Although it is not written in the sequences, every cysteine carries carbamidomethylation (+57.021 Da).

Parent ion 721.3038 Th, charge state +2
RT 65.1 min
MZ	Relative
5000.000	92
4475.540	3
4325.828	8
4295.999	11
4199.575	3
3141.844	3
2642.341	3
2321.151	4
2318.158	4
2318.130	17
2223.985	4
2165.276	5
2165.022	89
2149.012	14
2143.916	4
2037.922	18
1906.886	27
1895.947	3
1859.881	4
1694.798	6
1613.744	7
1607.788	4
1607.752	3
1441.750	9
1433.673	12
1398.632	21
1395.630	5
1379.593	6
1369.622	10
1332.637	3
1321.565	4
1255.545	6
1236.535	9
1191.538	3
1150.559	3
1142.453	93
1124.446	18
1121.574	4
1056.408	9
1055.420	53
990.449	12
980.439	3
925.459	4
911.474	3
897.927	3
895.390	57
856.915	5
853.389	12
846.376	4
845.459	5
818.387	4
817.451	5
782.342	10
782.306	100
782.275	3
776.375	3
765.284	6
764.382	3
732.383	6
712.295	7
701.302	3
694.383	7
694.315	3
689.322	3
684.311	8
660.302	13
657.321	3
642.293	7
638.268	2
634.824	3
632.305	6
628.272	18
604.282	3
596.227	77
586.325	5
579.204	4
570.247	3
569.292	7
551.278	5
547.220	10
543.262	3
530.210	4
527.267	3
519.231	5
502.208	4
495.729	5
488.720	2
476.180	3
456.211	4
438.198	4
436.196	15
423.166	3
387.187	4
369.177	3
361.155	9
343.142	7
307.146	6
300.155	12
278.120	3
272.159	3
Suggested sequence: DALSCLWCCTR
How sure: 0.99
Molecular formula: C58H92N18O19S3
Calculated monoisotopic mass: 1440.5948 Da
Stretches of unproven order: D1-A2, C9-R11
Interpreted peaks: y(3) at 436.196 | y(4) at 596.227 | y(5) at 782.306 | y(6) at 895.390 | y(7) at 1055.420 | y(8) at 1142.453 | y(9) at 1255.545 | y(9)++ at 628.272 | b(3) at 300.155 | b(4) at 387.187 | b(5) at 547.220 | b(6) at 660.302 | b(7) at 846.376 | y(4)-NH3 at 579.204 | y(5)-NH3 at 765.284 | y(8)-H2O at 1124.446 | b(4)-H2O at 369.177 | b(6)-H2O at 642.293 | a(3) at 272.159 | a(6) at 632.305 | a(7) at 818.387 | prec-H2O++ at 712.295 | int. LSC-H2O at 343.142 | int. LSC at 361.155

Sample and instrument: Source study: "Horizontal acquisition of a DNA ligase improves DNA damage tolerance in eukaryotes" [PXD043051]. The sample was taken from Adineta vaga. Protein cleavage by trypsin. Which instrument? timsTOF Pro.